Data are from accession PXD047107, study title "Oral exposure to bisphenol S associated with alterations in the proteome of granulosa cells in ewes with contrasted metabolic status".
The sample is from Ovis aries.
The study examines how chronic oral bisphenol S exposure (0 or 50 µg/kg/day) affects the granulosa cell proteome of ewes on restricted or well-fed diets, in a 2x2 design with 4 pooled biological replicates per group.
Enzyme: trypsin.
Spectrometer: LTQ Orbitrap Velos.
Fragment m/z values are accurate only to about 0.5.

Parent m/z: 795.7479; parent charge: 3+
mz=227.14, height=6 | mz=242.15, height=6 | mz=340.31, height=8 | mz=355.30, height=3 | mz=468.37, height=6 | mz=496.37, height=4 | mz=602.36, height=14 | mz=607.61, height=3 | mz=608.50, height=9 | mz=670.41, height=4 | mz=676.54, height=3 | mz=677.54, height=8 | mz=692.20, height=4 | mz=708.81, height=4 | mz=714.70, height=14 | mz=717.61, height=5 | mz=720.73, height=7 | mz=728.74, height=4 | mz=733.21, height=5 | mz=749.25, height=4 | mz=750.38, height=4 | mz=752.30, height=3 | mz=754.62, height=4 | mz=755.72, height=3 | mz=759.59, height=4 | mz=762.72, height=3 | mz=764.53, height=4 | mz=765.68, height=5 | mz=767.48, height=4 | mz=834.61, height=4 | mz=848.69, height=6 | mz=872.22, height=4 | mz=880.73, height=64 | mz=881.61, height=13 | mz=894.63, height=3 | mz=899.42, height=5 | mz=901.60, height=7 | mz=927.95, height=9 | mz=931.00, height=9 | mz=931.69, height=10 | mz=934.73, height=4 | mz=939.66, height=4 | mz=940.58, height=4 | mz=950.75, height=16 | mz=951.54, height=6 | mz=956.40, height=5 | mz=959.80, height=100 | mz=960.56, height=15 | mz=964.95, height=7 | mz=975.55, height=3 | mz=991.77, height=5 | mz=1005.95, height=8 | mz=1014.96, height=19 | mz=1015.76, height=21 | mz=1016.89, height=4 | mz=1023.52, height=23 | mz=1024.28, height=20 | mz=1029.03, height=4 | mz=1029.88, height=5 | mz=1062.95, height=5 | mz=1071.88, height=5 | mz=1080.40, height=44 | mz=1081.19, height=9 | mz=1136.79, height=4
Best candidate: ILLQGTPVAEM[+15.9949]AEDAIDGERLK
Est. probability: 99%
Chemical formula: C102H173N27O36S
Matched intensity: 53%
Backbone bonds with an ion: 9 of 21
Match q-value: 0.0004
Residues the ladder does not order: P7-D14, A15-I16, G18-K22
Annotation:
m/z 227.14: b2
m/z 340.31: b3
m/z 468.37: b4
m/z 602.36: y5
m/z 608.50: b6-H2O
m/z 717.61: y6
m/z 880.73: y16++
m/z 901.60: y8
m/z 931.00: y17++
m/z 950.75: y18-H2O++
m/z 959.80: y18++
m/z 1014.96: y19-H2O++ or y19-NH3++
m/z 1023.52: y19++
m/z 1080.40: y20++
m/z 1136.79: y21++